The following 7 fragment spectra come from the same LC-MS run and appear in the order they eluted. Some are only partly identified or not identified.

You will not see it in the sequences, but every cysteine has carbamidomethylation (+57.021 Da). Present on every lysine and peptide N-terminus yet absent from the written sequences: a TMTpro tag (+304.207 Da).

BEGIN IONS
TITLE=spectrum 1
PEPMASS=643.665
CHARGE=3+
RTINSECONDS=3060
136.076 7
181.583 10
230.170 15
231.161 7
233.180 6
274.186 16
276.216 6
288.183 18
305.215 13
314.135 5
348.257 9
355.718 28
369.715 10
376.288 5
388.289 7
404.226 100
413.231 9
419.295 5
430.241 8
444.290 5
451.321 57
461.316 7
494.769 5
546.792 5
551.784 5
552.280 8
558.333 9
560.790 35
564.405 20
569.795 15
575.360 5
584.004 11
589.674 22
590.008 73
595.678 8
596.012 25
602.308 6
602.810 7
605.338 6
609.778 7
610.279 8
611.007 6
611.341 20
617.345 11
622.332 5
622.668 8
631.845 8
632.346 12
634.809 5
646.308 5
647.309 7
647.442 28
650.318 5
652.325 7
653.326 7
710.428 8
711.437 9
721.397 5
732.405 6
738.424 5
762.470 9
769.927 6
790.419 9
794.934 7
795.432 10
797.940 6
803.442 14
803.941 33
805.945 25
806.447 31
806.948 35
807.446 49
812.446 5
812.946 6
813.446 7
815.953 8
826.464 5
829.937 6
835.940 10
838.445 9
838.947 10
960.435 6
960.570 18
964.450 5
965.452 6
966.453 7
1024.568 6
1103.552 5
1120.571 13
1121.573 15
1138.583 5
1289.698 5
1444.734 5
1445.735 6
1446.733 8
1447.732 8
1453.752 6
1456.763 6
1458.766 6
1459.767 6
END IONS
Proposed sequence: RNYS(+79.97)PTDM(+15.99)IK
ID confidence: very strong
Modifications: phosphorylation on S4 and oxidation on M8 | Monoisotopic mass: 1927.9724 Da | Protein match: peptidylprolyl isomerase (PF3D7_0812500, Q8IAW1) | Precursor neutral mass: 1927.973 Da
What each peak is:
- 404.226: b4-H3PO4++
- 451.321: y1
- 807.446: b4-H3PO4
- 560.790: b7-H3PO4++
- 647.442: y3-CH4SO
- 564.405: y2
- 960.570: y6-CH4SO
- 288.183: b2++
- 1121.573: b7-H3PO4 M+1
- 1120.571: b7-H3PO4
- 305.215: cleaved tag
- 369.715: b3++
- 558.333: b2-NH3
- 762.470: y4-CH4SO
- 711.437: y3
- 610.279: b7++ M+1
- 710.428: a3
- 622.668: parent-CH4SO+++ M+1
- 461.316: b1
- 609.778: b7++
- 231.161: b1++
- 136.076: imm Y
- 1024.568: y6
- 611.007: parent-H3PO4+++
- 575.360: b2
- 738.424: b3
- 826.464: y4
- 622.332: parent-CH4SO+++
- 314.135: int(PTD)
- 721.397: b3-NH3

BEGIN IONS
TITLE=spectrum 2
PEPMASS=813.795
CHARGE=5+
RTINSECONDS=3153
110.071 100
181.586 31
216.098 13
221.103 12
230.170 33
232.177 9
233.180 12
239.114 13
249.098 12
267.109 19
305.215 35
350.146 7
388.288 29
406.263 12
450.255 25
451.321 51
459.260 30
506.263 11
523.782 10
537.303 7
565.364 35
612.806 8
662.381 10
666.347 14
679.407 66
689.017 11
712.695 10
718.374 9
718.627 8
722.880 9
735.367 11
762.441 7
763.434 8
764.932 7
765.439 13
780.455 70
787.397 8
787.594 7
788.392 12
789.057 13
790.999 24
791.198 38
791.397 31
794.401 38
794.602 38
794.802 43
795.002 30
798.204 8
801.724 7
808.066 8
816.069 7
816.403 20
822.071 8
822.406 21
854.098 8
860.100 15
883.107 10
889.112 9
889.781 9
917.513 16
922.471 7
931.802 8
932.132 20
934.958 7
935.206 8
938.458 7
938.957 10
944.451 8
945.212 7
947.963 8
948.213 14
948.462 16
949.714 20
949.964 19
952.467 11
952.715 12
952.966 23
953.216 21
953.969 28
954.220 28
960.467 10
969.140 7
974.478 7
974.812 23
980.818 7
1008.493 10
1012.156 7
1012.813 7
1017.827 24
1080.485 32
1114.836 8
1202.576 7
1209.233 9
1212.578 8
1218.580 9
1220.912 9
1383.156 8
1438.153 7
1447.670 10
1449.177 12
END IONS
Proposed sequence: TMES(+79.97)ETDKREHEANNTLSQEEHTNNK
ID confidence: moderate
Close rivals: TMESET(+79.97)DKREHEANNTLSQEEHTNNK, very weak
The fragments leave the site open.
Protein match: Uncharacterized protein (PF3D7_0621100, C6KT49) | Precursor neutral mass: 4063.939 Da
What each peak is (first sequence):
- 110.071: imm H
- 780.455: y4
- 679.407: y3
- 451.321: y1
- 794.401: y11-NH3++
- 565.364: y2
- 305.215: cleaved tag
- 1080.485: b7-H3PO4
- 459.260: y5++
- 450.255: y5-H2O++
- 948.462: b10++
- 917.513: y5
- 666.347: b3
- 406.263: b1
- 735.367: b4-H3PO4
- 662.381: y3-NH3
- 1008.493: y15-NH3++
- 523.782: y6++
- 763.434: y4-NH3
- 762.441: y4-H2O
- 537.303: b2

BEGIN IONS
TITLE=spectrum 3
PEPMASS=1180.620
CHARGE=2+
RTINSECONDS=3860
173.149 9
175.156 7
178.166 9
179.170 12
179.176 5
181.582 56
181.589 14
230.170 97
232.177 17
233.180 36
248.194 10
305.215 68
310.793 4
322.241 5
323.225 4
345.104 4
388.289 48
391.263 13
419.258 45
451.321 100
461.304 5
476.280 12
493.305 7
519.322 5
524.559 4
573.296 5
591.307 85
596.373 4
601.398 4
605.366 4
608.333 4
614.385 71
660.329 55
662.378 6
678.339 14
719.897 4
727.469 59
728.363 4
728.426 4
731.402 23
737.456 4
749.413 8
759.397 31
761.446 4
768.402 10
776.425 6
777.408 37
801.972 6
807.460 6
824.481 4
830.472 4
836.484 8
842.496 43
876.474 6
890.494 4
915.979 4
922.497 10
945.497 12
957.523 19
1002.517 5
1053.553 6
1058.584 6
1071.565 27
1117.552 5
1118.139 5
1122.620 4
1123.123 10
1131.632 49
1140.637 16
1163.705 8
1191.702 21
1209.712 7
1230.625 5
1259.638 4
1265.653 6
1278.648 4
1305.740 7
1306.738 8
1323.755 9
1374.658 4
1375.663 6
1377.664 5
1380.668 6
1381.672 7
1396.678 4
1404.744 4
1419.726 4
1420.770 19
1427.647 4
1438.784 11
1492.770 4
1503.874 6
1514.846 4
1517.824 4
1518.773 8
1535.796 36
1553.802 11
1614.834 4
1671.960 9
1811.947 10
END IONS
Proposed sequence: NGDS(+79.97)VKNDDIYK
ID confidence: very strong
Modifications: phosphorylation on S4 | Monoisotopic mass: 2359.2242 Da | Protein match: Probable cytosolic iron-sulfur protein assembly protein CIAO1 homolog (PF3D7_1209400, Q8I5V5) | Precursor neutral mass: 2359.225 Da
What each peak is:
- 451.321: y1
- 591.307: b3
- 614.385: y2
- 305.215: cleaved tag
- 727.469: y3
- 660.329: b4-H3PO4
- 1131.632: parent-H3PO4++
- 419.258: b1
- 842.496: y4
- 777.408: int(KNDD)
- 1535.796: b9-H3PO4
- 759.397: b5-H3PO4
- 1071.565: y6
- 1191.702: b6-H3PO4
- 957.523: y5
- 1420.770: b8-H3PO4
- 391.263: a1
- 476.280: b2
- 768.402: b9-H3PO4++
- 1811.947: b11-H3PO4
- 1671.960: y9-H3PO4
- 1306.738: b7-H3PO4 M+1
- 836.484: y9-H3PO4++
- 1305.740: b7-H3PO4
- 662.378: int(KND)
- 1053.553: y6-H2O
- 801.972: y8++
- 876.474: y9-H2O++
- 1503.874: y7
- 573.296: b3-H2O
- 761.446: int(VKND)
- 824.481: y4-H2O
- 345.104: int(NDD)
- 596.373: y2-H2O

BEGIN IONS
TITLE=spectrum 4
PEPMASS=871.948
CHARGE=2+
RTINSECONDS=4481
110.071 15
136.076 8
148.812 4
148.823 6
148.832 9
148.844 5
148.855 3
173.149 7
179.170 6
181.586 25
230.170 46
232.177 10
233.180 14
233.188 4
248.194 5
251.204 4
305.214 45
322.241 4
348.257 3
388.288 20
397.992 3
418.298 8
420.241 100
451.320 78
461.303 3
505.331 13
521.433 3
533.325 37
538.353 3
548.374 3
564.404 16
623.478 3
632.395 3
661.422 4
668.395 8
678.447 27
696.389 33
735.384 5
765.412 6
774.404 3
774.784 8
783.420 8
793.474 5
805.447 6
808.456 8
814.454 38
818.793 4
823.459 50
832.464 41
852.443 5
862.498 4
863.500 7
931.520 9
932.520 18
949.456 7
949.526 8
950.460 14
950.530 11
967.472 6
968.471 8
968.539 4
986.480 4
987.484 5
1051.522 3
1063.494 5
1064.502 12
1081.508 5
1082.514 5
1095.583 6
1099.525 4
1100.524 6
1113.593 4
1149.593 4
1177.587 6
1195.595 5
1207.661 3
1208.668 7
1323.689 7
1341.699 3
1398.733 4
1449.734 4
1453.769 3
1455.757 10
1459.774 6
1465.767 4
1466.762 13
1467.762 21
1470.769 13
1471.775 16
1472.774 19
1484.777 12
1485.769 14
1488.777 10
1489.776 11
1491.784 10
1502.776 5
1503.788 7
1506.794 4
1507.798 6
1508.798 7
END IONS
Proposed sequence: DIYSS(+79.97)DNIK
ID confidence: strong
Modifications: phosphorylation on S5 | Monoisotopic mass: 1741.8785 Da | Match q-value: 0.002 | Protein match: Protein MAM3, putative (PF3D7_0932100, C0H584) | Precursor neutral mass: 1741.881 Da
What each peak is:
- 420.241: b1
- 451.320: y1
- 305.214: cleaved tag
- 533.325: b2
- 696.389: b3
- 678.447: y3
- 564.404: y2
- 505.331: a2
- 783.420: b4
- 668.395: a3
- 949.526: y6-H3PO4
- 136.076: imm Y
- 967.472: b6-H3PO4
- 765.412: b4-H2O
- 1082.514: b7-H3PO4 M+1
- 1081.508: b7-H3PO4
- 852.443: b5-H3PO4
- 793.474: y4
- 862.498: y5-H3PO4
- 661.422: y3-NH3

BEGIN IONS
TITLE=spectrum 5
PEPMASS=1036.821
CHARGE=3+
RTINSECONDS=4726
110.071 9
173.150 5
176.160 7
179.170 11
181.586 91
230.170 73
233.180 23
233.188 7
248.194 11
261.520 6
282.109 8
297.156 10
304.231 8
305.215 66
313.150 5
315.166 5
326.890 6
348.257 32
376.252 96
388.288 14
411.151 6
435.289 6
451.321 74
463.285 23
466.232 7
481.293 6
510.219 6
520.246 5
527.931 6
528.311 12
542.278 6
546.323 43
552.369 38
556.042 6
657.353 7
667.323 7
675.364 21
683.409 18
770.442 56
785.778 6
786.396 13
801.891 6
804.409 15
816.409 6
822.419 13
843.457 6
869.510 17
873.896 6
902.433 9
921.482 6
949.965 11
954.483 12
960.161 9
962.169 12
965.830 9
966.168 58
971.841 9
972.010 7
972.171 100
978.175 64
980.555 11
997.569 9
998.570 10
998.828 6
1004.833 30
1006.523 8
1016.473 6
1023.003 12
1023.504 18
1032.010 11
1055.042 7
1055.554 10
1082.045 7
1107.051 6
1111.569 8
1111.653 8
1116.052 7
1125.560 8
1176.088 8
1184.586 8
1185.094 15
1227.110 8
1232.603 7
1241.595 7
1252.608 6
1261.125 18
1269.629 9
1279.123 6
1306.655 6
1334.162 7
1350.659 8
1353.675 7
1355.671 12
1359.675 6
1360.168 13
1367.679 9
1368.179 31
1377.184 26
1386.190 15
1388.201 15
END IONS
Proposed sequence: ASTEEVS(+79.97)QERSENS(+79.97)IQVSMTK
ID confidence: weak
Close rivals: ASTEEVS(+79.97)QERS(+79.97)ENSIQVSMTK, weak; ASTEEVSQERS(+79.97)ENS(+79.97)IQVSMTK, very weak
The fragments leave the site open.
Protein match: Endonuclease ALBA3 (ALBA3, Q8IJX8) | Precursor neutral mass: 3107.441 Da
What each peak is (first sequence):
- 376.252: b1
- 451.321: y1
- 305.215: cleaved tag
- 770.442: y4
- 546.323: b3-H2O
- 552.369: y2
- 348.257: a1
- 463.285: b2
- 675.364: b4-H2O
- 683.409: y3
- 869.510: y5
- 804.409: b5-H2O
- 822.419: b5
- 998.570: y6 M+1
- 297.156: int(QVS-H2O)
- 997.569: y6
- 435.289: a2
- 921.482: b6
- 315.166: int(QVS)

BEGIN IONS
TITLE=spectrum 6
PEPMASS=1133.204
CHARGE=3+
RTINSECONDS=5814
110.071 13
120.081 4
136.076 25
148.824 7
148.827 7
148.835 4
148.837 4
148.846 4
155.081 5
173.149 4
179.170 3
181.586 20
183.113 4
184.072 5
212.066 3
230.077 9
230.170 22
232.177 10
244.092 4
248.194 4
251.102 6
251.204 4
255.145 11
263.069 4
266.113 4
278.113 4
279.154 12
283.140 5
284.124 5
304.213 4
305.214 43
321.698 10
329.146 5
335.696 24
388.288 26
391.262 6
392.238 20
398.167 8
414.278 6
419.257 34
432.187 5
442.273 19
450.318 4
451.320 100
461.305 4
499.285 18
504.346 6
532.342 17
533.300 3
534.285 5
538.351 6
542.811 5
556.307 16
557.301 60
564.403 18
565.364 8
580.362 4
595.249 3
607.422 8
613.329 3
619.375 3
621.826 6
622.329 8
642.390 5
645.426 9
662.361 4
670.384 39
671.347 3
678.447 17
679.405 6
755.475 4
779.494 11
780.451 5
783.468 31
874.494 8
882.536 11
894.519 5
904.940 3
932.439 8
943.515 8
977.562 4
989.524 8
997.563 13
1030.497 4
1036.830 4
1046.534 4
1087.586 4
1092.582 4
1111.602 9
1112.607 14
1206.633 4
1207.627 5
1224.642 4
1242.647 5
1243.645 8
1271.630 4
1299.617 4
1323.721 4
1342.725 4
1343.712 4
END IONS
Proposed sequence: HDIIVDNMVNS(+79.97)VDYQNDM(+15.99)DTNIK
ID confidence: moderate
Close rivals: HDIIVDNMVNSVDY(+79.97)QNDM(+15.99)DTNIK, very weak
The fragments leave the site open.
Protein match: Uncharacterized protein (PF3D7_0308300, O77324) | Precursor neutral mass: 3396.590 Da
What each peak is (first sequence):
- 451.320: y1
- 557.301: b2
- 305.214: cleaved tag
- 670.384: b3
- 783.468: b4
- 136.076: imm Y
- 335.696: b3++
- 392.238: b4++
- 442.273: b1
- 564.403: y2
- 499.285: b6++
- 678.447: y3
- 556.307: b7++
- 997.563: b6
- 110.071: imm H
- 279.154: b2++
- 882.536: b5
- 779.494: y4
- 230.077: int(DN)
- 1111.602: b7
- 622.329: b8++ M+1
- 414.278: a1
- 621.826: b8++
- 642.390: a3
- 329.146: int(VDN)
- 1207.627: y8-CH4SO M+1
- 1242.647: b8
- 894.519: y5
- 662.361: b9-H2O++
- 977.562: y6-CH4SO
- 1224.642: b8-H2O
- 1206.633: y8-CH4SO
- 755.475: a4
- 1092.582: y7-CH4SO
- 263.069: int(DM(+15.99))

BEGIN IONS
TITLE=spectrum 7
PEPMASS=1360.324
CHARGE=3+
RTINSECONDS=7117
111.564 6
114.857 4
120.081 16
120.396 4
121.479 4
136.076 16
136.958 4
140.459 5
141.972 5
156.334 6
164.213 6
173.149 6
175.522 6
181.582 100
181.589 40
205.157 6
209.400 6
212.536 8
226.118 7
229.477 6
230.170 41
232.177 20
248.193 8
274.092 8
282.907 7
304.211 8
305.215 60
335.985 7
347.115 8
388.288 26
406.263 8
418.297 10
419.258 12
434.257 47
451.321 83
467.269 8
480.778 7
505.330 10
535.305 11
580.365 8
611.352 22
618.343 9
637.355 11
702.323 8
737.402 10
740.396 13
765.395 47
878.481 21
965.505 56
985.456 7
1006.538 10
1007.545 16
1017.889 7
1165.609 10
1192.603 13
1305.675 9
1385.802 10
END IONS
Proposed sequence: ETTEIQGEIMGETKSS(+79.97)IEADFEPQECK
ID confidence: very weak
Close rivals: ETTEIQGEIMGETKS(+79.97)SIEADFEPQECK, very weak; ETTEIQGEIMGET(+79.97)KSSIEADFEPQECK, very weak
The fragments leave the site open.
Protein match: Coronin (PF3D7_1251200, Q8I4S2) | Precursor neutral mass: 4077.950 Da
What each peak is (first sequence):
- 451.321: y1
- 305.215: cleaved tag
- 965.505: y5
- 765.395: b4
- 434.257: b1
- 611.352: y2
- 878.481: b5
- 120.081: imm F
- 740.396: y3
- 1192.603: b8
- 535.305: b2
- 1006.538: b6
- 737.402: a4
- 1305.675: b9
- 618.343: b3-H2O
- 406.263: a1

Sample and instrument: Species of origin: Plasmodium falciparum 3D7. The proteins were cleaved with trypsin. Precursors were fragmented using HCD; instrument: Orbitrap Eclipse.